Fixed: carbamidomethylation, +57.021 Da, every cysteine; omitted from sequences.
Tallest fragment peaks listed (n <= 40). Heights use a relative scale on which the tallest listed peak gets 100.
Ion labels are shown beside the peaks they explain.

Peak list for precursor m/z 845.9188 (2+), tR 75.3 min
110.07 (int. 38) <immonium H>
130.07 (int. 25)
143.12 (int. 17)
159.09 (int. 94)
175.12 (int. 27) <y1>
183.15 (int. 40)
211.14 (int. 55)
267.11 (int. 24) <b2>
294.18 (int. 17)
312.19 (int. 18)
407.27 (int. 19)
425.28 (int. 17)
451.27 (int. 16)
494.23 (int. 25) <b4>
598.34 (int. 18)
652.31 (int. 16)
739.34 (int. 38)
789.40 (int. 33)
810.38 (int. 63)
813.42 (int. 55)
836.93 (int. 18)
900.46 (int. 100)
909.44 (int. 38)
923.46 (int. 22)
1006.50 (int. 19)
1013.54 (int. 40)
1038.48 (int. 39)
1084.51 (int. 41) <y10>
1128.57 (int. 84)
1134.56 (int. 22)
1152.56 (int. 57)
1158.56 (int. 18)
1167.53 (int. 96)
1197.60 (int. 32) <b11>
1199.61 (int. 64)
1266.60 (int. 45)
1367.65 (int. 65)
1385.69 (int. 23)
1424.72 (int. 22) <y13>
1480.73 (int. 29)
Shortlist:
* HENILGFIASDMTSR (prob. 0.90)
Modified residues: none
Formula: C72H115N21O24S
Calculated mass: 1689.8145 Da
Precursor error: +5.1 ppm
Backbone bonds with an ion: 5 of 14
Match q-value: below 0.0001
Protein: Activin receptor type-1 (Acvr1, P37172)
Protein positions: 259-273
Observed mass: 1689.823 Da
Another precursor seems to contribute: AVTLHDQGTTQWADLSSQFYLR, 3+, precursor 846.42. Ions: 451.27 -> y3, 598.34 -> y4, 813.42 -> y6, 900.46 -> y7, 923.46 -> b9, 1013.54 -> y8, 1128.57 -> y9, 1152.56 -> b11, 1199.61 -> y10, 1385.69 -> y11

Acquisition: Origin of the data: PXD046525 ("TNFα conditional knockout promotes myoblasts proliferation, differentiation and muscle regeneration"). organism=Mus musculus. The study asks how loss of TNFα in muscle affects myoblast differentiation and which proteins in the TNFα pathway change. Primary myoblasts from floxed control and TNFα conditional knockout mice were differentiated for 2 days, and their nuclear and cytoplasmic proteins were profiled separately. Nuclear/cytoplasmic protein kit extraction, sonication, acetone precipitation, trypsin digestion, DTT/IAA; nanoLC (EASY-nLC 1200, 25 cm C18, 90 min gradient) on Orbitrap Exploris 480 with FAIMS (-45/-65 V), DDA top-25 HCD. Recorded for this sample: material: primary myoblasts; genotype: floxed control (Tnf flox); time: 2 days differentiation; extract: cytoplasmic protein fraction. Enzyme: trypsin. Acquisition details: instrument Orbitrap Exploris 480, fragmentation HCD.